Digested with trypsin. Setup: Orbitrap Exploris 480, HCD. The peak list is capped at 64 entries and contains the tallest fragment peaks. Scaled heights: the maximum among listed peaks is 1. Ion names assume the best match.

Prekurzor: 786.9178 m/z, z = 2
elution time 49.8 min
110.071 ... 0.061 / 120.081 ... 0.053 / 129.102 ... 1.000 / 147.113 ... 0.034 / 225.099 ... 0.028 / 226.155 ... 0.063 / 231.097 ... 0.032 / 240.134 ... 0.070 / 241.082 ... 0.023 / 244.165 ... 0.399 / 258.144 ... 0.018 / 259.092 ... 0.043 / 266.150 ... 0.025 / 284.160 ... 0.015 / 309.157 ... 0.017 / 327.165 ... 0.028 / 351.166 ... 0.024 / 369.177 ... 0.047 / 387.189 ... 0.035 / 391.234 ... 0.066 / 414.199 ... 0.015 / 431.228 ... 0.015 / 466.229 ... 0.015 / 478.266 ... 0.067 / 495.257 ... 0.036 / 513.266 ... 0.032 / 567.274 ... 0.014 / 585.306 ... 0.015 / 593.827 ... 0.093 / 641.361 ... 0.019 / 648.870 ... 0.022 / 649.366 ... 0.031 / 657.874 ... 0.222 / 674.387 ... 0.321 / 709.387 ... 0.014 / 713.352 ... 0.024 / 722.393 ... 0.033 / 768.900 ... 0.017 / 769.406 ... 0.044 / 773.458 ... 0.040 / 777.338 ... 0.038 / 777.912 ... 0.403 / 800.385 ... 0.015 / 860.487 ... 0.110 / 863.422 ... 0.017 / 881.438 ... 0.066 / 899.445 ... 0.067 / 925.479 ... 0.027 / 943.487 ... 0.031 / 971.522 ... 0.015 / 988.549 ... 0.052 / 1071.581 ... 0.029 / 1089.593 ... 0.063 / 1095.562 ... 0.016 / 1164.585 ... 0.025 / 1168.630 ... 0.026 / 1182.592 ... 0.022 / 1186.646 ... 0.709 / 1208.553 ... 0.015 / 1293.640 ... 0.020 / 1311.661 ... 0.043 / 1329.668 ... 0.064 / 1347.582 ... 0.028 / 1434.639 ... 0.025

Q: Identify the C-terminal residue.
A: Lysine (K)

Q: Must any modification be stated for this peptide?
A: No reportable modification.

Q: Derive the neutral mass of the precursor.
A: The m/z less the proton mass (1.00728), all multiplied by 2, is 1571.821 Da.

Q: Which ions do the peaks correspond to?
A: 147.113 y1; 244.165 y2; 391.234 y3; 478.266 y4; 674.387 y6; 773.458 y7; 860.487 y8; 988.549 y9; 1089.593 y10; 1186.646 y11; 593.827 y11^2; 657.874 y12^2; 722.393 y13^2; 259.092 b2; 387.189 b3; 713.352 b6; 800.385 b7; 899.445 b8; 1095.562 b10; 1182.592 b11; 1329.668 b12; 129.102 y1-H2O; 226.155 y2-H2O; 971.522 y9-NH3; 1071.581 y10-H2O; 1168.630 y11-H2O; 648.870 y12-H2O^2; 649.366 y12-NH3^2; 241.082 b2-H2O; 369.177 b3-H2O; 466.229 b4-H2O; 567.274 b5-H2O; 881.438 b8-H2O; 1164.585 b11-H2O; 1311.661 b12-H2O; 231.097 a2; 777.912 parent-H2O^2; 240.134 internal EK-H2O; 258.144 internal EK; 266.150 internal SVP-H2O; 284.160 internal SVP; 309.157 internal PTQ-H2O; 327.165 internal PTQ; 414.199 internal PTQS; 431.228 internal PVSF; 513.266 internal PTQSV; 120.081 imm F

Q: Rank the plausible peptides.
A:
  EEKPTQSVPVSFPK, probability 99%

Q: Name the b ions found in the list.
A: b2, b3, b6, b7, b8, b10, b11 and b12.

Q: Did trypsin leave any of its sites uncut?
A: Missed cleavages: none.